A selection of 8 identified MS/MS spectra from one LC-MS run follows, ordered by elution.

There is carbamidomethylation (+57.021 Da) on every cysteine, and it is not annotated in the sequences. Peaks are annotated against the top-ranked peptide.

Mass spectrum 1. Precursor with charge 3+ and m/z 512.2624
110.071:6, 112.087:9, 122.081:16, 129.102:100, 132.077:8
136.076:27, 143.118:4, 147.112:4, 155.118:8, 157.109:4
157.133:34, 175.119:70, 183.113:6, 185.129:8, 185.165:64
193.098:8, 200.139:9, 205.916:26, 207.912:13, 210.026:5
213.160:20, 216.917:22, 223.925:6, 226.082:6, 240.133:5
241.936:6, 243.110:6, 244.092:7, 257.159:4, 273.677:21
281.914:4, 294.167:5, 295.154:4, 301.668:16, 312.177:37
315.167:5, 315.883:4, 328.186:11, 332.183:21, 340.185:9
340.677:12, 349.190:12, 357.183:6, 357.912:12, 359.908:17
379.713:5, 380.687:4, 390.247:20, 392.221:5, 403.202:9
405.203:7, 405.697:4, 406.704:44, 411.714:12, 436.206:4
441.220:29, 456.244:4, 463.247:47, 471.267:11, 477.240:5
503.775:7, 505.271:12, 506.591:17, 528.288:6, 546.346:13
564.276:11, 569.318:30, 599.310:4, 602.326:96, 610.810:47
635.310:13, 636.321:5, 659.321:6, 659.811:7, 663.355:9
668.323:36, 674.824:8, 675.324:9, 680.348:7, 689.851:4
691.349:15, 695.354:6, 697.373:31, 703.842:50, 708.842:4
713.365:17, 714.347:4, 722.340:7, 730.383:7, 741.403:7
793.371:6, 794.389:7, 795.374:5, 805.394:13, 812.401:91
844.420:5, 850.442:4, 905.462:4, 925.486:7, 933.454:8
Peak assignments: y1+ +R (175.119); y3+ +SK (390.247); y4+ +D (505.271); y5+ +P (602.326); y5++ (301.668); y6+ +Q (730.383); y7+ +N (844.420); b4+ (471.267); b5+ +G (528.288); b6+ +Y (691.349); b7+ +N (805.394); b7++ (403.202); b8+ +Q (933.454); y1-H2O+ (157.109); y6-NH3+ (713.365); y6-NH3++ (357.183); a6+ (663.355); a8+ (905.462); precursor-NH3+++ (506.591); internal ADG (244.092); internal KAD (315.167); imm. R-NH3 (112.087); imm. Y (136.076)
Match: RKADGYNQPDSKR
Posterior probability: 95%
Lower-ranked matches: nothing close
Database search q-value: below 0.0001
Neutral mass: 1533.765 Da
Another precursor seems to contribute: VLDQKEHR (2+), giving b2+ (213.160); y2+ (312.177); b3+ (328.186); y3+ (441.220); b4+ (456.244); y4+ (569.318); y5+ (697.373); y6+ (812.401); b7+ (850.442); y7+ (925.486)

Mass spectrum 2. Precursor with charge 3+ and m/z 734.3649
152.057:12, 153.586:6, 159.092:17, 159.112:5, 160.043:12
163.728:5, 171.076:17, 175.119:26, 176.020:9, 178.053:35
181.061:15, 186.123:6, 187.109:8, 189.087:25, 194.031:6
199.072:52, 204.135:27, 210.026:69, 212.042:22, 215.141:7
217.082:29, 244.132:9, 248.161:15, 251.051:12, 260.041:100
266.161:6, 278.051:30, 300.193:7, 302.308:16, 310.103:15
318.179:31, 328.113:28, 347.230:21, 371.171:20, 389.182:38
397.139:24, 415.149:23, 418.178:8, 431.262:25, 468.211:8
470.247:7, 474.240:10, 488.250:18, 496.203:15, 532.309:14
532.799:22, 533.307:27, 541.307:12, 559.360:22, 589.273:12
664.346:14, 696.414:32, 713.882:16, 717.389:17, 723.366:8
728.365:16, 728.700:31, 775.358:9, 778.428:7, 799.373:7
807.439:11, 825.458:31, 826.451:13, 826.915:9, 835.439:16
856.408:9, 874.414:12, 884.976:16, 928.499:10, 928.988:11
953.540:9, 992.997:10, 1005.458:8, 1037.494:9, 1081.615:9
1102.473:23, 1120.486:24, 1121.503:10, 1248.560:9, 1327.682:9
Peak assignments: y2+ +GK (204.135); y3+ +N (318.179); y4+ +L (431.262); y5+ +K (559.360); y6+ +H (696.414); y7+ +E (825.458); y8+ +K (953.540); y9+ +Q (1081.615); y9++ (541.307); y11+ +MD (1327.682); y11++ (664.346); y12++ +V (713.882); y14++ +DK (835.439); y15++ +V (884.976); y16++ +S (928.499); y17++ +E (992.997); b2+ +ES (217.082); b7+ (775.358); b8+ +V (874.414); b9+ +M (1005.458); b10+ +D (1120.486); b11+ +Q (1248.560); y2-H2O+ (186.123); y2-NH3+ (187.109); y7-H2O+ (807.439); y9-H2O++ (532.309); y9-NH3++ (532.799); y14-NH3++ (826.915); b2-H2O+ (199.072); b3-H2O+ (328.113); b4-H2O+ (415.149); b8-H2O+ (856.408); b10-H2O+ (1102.473); a2+ (189.087); precursor-H2O+++ (728.365); precursor-NH3+++ (728.700); internal DK (244.132); internal HK (266.161); internal DKVM (474.240)
Match: ESESVDKVMDQKEHKLNGK
Posterior probability: 99%
Lower-ranked matches: nothing close
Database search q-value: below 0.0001
Protein: Heterogeneous nuclear ribonucleoprotein D0 (HNRNPD, Q14103)
Neutral mass: 2200.073 Da

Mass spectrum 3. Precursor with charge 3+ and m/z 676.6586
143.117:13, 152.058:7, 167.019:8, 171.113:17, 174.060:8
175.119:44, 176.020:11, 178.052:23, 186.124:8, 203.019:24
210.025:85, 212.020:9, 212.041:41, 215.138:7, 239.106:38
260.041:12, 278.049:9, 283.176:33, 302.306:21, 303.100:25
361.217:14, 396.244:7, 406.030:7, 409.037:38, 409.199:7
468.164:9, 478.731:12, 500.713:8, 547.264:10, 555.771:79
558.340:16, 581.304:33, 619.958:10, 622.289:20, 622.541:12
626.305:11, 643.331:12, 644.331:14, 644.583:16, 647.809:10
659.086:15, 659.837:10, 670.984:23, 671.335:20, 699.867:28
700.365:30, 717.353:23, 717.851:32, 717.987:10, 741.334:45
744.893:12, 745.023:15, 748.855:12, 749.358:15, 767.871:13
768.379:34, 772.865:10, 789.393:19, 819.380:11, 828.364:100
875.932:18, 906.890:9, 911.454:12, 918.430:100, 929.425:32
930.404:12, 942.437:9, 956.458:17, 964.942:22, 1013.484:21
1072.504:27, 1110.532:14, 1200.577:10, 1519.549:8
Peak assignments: y1+ +R (175.119); y3+ +SV (361.217); y5+ +GY (581.304); y6+ +C (741.334); y7+ +S (828.364); y8+ +K (956.458); y8++ (478.731); y9+ +G (1013.484); y10+ +P (1110.532); y10++ (555.771); y16++ (929.425); y16+++ (619.958); y17++ +A (964.942); b2+ +VA (171.113); b7+ (789.393); b8+ +E (918.430); b10+ +PG (1072.504); y10-NH3++ (547.264); a2+ (143.117); precursor-NH3+++ (670.984); internal GK (186.124); internal PGK (283.176)
Match: VAFERGEEPGKSCGYSVR
Posterior probability: 99%
Lower-ranked matches: nothing close
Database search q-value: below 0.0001
Protein: ATP-dependent RNA helicase A (DHX9, Q08211)
Neutral mass: 2026.954 Da

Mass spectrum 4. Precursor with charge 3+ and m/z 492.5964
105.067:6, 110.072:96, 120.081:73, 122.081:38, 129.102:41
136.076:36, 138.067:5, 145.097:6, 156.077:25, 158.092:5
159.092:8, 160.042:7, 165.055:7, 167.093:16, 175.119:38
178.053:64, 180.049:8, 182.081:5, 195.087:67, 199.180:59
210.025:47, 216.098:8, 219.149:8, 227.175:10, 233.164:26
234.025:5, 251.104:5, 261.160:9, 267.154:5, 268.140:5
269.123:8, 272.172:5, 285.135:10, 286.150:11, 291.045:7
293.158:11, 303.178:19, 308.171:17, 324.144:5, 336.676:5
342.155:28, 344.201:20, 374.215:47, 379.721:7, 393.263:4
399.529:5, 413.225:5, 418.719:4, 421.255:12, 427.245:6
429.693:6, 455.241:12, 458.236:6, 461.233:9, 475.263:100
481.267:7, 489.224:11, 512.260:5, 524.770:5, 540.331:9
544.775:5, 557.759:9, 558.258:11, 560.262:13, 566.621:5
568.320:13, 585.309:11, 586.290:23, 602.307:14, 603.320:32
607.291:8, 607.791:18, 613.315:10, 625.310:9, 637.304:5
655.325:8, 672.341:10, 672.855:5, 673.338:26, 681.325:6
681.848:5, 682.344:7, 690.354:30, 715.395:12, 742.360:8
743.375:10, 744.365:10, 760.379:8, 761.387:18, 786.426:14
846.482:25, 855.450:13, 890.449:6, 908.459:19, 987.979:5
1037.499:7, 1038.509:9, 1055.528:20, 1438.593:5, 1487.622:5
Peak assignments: y1+ +R (175.119); y2+ +Q (303.178); y3+ +A (374.215); y4+ +T (475.263); y5+ +Q (603.320); y6+ +S (690.354); y7+ +A (761.387); y8+ +F (908.459); y9+ +F (1055.528); y11++ +GH (625.310); y12++ +I (681.848); b2+ +II (227.175); b4+ +GH (421.255); b5+ +F (568.320); b6+ +F (715.395); b7+ +A (786.426); y1-NH3+ (158.092); y2-NH3+ (286.150); y4-NH3+ (458.236); y5-H2O+ (585.309); y5-NH3+ (586.290); y5-H2O++ (293.158); y6-H2O+ (672.341); y6-H2O++ (336.676); y7-H2O+ (743.375); y7-NH3+ (744.365); y8-H2O+ (890.449); y9-NH3+ (1038.509); b8-H2O+ (855.450); a2+ (199.180); a4+ (393.263); a5+ (540.331); internal GH-CO (167.093); internal GH (195.087); internal SQ (216.098); internal HF (285.135); internal IGH (308.171); internal GHF (342.155); internal IGHF (455.241); internal GHFF (489.224); imm. H (110.072); imm. F (120.081); y12++ 13C (682.344)
Match: IIGHFFASQTAQR
Posterior probability: 99%
Lower-ranked matches: nothing close
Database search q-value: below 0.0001
Protein: Insulin-like growth factor 2 mRNA-binding protein 2 (IGF2BP2, Q9Y6M1)
Neutral mass: 1474.767 Da

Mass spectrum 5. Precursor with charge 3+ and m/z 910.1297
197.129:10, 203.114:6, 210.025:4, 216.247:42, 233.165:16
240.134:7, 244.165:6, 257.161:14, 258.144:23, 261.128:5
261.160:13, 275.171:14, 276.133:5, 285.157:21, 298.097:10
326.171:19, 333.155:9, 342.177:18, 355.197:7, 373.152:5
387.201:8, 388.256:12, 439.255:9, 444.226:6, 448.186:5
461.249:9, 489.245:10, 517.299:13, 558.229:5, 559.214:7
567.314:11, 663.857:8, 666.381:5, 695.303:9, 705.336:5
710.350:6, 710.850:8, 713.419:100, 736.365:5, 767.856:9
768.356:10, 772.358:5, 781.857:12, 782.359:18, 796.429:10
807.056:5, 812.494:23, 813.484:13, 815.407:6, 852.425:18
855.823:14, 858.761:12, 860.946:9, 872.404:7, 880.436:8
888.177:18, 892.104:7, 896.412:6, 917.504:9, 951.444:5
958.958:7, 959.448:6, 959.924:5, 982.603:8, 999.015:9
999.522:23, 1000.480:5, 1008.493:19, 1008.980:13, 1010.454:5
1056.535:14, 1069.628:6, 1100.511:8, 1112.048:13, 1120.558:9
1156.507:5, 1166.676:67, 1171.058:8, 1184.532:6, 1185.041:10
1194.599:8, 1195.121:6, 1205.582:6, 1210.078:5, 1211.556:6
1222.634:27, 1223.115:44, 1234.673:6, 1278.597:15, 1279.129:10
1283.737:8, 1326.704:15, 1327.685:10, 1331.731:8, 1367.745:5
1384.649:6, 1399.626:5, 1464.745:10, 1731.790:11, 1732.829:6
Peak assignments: y2+ +QK (275.171); y3+ +L (388.256); y4+ +E (517.299); y6+ +PV (713.419); y7+ +V (812.494); y9+ +AV (982.603); y10+ +S (1069.628); y11+ +P (1166.676); y12+ +C (1326.704); y12++ (663.857); y14++ +KH (796.429); y15++ +E (860.946); y16++ +I (917.504); y17++ +Y (999.015); y18++ +D (1056.535); y19++ +Q (1120.558); y21++ +GF (1222.634); b3+ +GVQ (285.157); b4+ +G (342.177); b5+ +F (489.245); b9+ (1008.493); b13++ (781.857); b17++ (958.958); b21++ (1171.058); y2-NH3+ (258.144); y19-NH3++ (1112.048); y23-NH3++ (1327.685); b12-H2O+ (1384.649); a3+ (257.161); a5+ (461.249); internal VP (197.129); internal FQ (276.133); internal HC (298.097); internal PVE (326.171); internal QGF (333.155); internal PSAV (355.197); internal PVEL (439.255); internal GFQD (448.186); internal PVELQ (567.314); b13++ 13C (782.359)
Match: GVQGFQDYIEKHCPSAVVPVELQK
Posterior probability: 99%
Lower-ranked matches: nothing close
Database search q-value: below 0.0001
Protein: Constitutive coactivator of PPAR-gamma-like protein 1 (FAM120A, Q9NZB2)
Neutral mass: 2727.367 Da

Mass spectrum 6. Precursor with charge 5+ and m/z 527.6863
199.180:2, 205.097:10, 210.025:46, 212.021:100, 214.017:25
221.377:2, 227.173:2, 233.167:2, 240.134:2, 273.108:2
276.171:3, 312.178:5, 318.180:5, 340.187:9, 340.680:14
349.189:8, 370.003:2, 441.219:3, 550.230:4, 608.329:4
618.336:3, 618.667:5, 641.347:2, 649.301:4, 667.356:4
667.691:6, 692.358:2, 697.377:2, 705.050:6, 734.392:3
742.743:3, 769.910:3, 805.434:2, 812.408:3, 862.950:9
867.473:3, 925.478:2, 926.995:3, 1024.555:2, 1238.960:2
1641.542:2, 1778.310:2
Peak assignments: y2+ +HR (312.178); y3+ +E (441.219); y5+ +QK (697.377); y5++ (349.189); y6+ +D (812.408); y7+ +L (925.478); y8+ +V (1024.555); y10++ +EK (641.347); y12++ +SV (734.392); y13++ +A (769.910); y14++ +A (805.434); y15++ +D (862.950); y16++ +K (926.995); y16+++ (618.336); y17+++ +F (667.356); y18+++ +L (705.050); y19+++ +I (742.743); b2+ +GF (205.097); y5-H2O++ (340.187); y5-NH3++ (340.680); internal GFI (318.180); y16+++ 13C (618.667); y17+++ 13C (667.691)
Match: GFGFILFKDAASVEKVLDQKEHR
Posterior probability: 99%
Lower-ranked matches: nothing close
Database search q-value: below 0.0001
Protein: Heterogeneous nuclear ribonucleoprotein A/B (HNRNPAB, Q99729)
Neutral mass: 2633.395 Da

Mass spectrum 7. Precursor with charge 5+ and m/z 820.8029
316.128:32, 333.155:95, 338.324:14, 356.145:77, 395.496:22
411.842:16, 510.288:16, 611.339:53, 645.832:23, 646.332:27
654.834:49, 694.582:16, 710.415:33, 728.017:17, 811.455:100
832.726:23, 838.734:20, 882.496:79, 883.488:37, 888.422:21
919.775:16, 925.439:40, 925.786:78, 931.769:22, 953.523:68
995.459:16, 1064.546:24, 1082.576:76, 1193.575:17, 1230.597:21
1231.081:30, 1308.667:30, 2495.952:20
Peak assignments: y4+ (510.288); y5+ +T (611.339); y6+ +V (710.415); y7+ +T (811.455); y8+ +A (882.496); y9+ +A (953.523); y10+ +E (1082.576); y12+ +PE (1308.667); y12++ (654.834); b3+ +QGF (333.155); y10-H2O+ (1064.546); y12-H2O++ (645.832); y12-NH3++ (646.332); b3-NH3+ (316.128); internal PEE (356.145)
Match: QGFPIIFHGVMGKDEREGNSPSFFNPEEAATVTSYLK
Posterior probability: 90%
Lower-ranked matches: nothing close
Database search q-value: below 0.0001
Protein: Helicase MOV-10 (MOV10, Q9HCE1)
Neutral mass: 4098.978 Da

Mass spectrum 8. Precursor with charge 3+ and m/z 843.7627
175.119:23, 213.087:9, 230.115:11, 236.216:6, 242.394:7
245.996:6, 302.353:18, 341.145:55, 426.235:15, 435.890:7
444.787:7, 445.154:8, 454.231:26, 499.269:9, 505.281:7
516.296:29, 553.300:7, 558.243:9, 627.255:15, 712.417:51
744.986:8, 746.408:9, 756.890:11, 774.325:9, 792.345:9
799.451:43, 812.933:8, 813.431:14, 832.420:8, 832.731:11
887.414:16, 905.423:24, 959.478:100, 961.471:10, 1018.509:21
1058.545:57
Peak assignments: y1+ +R (175.119); y4+ +PML (516.296); y6+ +PV (712.417); y7+ +S (799.451); y8+ +C (959.478); y9+ +V (1058.545); y14++ (812.933); b7+ (792.345); b8+ +I (905.423); b9+ +L (1018.509); y4-NH3+ (499.269); b7-H2O+ (774.325); b8-H2O+ (887.414); internal PD (213.087); internal PDQ (341.145); internal DEEA (445.154); internal LPDQ (454.231); internal PDQIV (553.300); y14++ 13C (813.431)
Match: FSLDEEAILPDQIVCSPVPMLR
Posterior probability: 90%
Lower-ranked matches: nothing close
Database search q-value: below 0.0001
Protein: 5'-3' exoribonuclease 2 (XRN2, Q9H0D6)
Neutral mass: 2528.266 Da

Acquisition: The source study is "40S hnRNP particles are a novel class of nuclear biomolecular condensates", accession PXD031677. Sampled organism(s): Homo sapiens. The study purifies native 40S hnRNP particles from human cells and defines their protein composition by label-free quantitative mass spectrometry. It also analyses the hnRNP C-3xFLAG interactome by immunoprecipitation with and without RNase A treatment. Digestion protease: trypsin.